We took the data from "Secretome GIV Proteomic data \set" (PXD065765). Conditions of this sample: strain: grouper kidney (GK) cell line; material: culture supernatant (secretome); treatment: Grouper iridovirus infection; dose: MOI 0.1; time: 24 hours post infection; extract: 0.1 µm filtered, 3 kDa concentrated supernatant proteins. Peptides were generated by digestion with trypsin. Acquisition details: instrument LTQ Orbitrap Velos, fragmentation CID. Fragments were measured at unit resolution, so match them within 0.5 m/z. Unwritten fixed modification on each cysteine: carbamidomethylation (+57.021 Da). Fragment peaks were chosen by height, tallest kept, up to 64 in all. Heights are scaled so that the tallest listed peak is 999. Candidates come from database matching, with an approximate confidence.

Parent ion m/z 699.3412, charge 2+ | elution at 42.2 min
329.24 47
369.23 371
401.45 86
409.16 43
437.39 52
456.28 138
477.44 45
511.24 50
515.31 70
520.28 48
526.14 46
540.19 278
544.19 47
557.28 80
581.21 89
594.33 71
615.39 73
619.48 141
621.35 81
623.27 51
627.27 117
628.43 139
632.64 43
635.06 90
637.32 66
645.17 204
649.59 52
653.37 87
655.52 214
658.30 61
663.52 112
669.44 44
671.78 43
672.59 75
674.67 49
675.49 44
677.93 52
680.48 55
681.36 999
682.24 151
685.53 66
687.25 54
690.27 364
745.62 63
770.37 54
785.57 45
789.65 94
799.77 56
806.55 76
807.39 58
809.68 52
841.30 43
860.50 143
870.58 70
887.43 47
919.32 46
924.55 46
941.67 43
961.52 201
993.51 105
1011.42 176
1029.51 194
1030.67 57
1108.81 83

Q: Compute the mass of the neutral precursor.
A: 1396.668 Da, calculated as (m/z − 1.00728) × 2.

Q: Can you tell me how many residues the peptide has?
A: The peptide has 13 residues.

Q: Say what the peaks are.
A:
mz,ion
369.23,y3
437.39,b4
456.28,y4
520.28,b5-H2O
557.28,y5
619.48,y11-H2O++
628.43,y11++
653.37,b6
690.27,parent-H2O++
860.50,y8
924.55,b9-H2O
961.52,y9
1011.42,b10-H2O
1029.51,b10
1030.67,b10 M+1

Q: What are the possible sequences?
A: {"AAFFTDSTTSPPR": "high, 99%"}

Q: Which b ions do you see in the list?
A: b4, b6 and b10.

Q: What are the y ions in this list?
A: y3, y4, y5, y8, y9 and y11.